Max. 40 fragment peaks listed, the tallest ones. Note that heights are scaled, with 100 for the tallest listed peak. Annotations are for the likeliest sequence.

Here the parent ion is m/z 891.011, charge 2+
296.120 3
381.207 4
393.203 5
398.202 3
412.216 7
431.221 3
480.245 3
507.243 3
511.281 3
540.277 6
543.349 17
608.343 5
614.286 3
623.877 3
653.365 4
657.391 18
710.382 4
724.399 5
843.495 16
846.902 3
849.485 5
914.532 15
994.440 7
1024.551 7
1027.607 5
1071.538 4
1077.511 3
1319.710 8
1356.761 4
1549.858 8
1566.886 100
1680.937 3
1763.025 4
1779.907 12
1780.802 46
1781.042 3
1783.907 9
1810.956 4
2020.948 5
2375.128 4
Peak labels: 543.349 = y5; 657.391 = y6; 843.495 = y8; 914.532 = y9; 1027.607 = y10; 1356.761 = y13; 1566.886 = y15; 1549.858 = y15-NH3; 608.343 = b6-H2O; 849.485 = b8-H2O; 398.202 = SVNP internal; 412.216 = PLSN internal; 540.277 = PLSNQ internal; 653.365 = PLSNQL internal
Rank 1: TLPLSNQLASVNPSLVK - 0.90
Chemical formula: C79H137N21O25
Calculated monoisotopic mass: 1780.0094 Da
Explained intensity: 57%
Cleavages seen: 7 of 16
From protein: Latent-transforming growth factor beta-binding protein 2 (LTBP2, Q14767)
Residues: 459-475
Protein's organism: Homo sapiens
Measured neutral mass: 1780.007 Da
Peptide ends: one end was not made by the enzyme

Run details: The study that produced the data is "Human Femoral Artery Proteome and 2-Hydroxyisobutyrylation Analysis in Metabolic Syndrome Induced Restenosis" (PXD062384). Taxonomy: Homo sapiens. The digestion used trypsin. Recorded on timsTOF Pro. Peaks come from MaxQuant's processed lists, in which most multiply charged fragments are given as 1+.